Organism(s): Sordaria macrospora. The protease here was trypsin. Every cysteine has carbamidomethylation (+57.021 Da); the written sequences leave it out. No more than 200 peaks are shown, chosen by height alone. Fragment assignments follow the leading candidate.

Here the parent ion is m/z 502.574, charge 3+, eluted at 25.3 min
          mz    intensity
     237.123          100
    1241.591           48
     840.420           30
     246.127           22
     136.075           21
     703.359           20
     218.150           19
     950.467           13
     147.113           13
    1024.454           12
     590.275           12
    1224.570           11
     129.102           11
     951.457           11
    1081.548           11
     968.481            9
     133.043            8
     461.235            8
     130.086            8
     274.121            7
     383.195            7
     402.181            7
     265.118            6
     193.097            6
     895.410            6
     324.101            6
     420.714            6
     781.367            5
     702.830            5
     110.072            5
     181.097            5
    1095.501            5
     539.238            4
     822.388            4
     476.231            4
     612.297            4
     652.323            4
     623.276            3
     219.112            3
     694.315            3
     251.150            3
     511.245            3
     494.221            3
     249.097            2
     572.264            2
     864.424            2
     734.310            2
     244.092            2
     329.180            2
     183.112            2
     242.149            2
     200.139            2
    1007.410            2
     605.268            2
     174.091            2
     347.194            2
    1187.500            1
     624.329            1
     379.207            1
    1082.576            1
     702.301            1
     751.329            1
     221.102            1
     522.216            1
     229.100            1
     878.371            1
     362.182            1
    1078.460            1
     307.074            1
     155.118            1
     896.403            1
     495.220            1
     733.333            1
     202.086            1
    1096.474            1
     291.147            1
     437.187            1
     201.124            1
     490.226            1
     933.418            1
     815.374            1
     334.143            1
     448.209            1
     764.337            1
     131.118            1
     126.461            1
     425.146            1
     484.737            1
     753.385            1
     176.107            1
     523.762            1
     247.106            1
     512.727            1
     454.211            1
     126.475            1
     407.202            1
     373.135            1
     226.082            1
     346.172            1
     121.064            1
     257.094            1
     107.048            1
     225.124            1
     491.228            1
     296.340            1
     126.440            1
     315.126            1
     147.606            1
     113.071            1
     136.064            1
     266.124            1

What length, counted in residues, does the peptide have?
A total of 12 residues.

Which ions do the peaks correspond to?
147.113 [y1 +K] | 218.150 [y2 +A] | 347.194 [y3 +E] | 461.235 [y4 +N] | 590.275 [y5 +E] | 703.359 [y6 +L] | 840.420 [y7 +H] | 420.714 [y7^2] | 968.481 [y8 +Q] | 484.737 [y8^2] | 1241.591 [y10 +CL] | 702.830 [y11^2 +Y] | 265.118 [b2 +TY] | 425.146 [b3 +C] | 402.181 [b6^2 +LQH] | 129.102 [y1-18] | 130.086 [y1-17] | 200.139 [y2-18] | 201.124 [y2-17] | 329.180 [y3-18] | 572.264 [y5-18] | 950.467 [y8-18] | 951.457 [y8-17] | 476.231 [y8-17^2] | 1224.570 [y10-17] | 612.297 [y10-18^2] | 694.315 [y11-17^2] | 247.106 [b2-18] | 237.123 [a2] | 226.082 [int(EN-18)] | 242.149 [int(LQ)] | 244.092 [int(EN)] | 246.127 [int(CL-28)] | 251.150 [int(HL)] | 266.124 [int(QH)] | 274.121 [int(CL)] | 324.101 [int(YC)] | 373.135 [int(ENE)] | 379.207 [int(LQH)] | 437.187 [int(YCL)] | 539.238 [int(CLQH)] | 110.072 [imm(H)] | 133.043 [imm(C(cam))] | 136.075 [imm(Y)]

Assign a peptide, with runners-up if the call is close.
TYCLQHLENEAK
Chance of being right: 0.99

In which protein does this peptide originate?
Phosphomannomutase (SMACR_00611, A0A8S8ZKK7), residues 203 to 214.

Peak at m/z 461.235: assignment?
The peak at m/z 461.235 is the ion y4, which here means the last 4 residues (NEAK), charge 1+.

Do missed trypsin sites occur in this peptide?
Count: 0.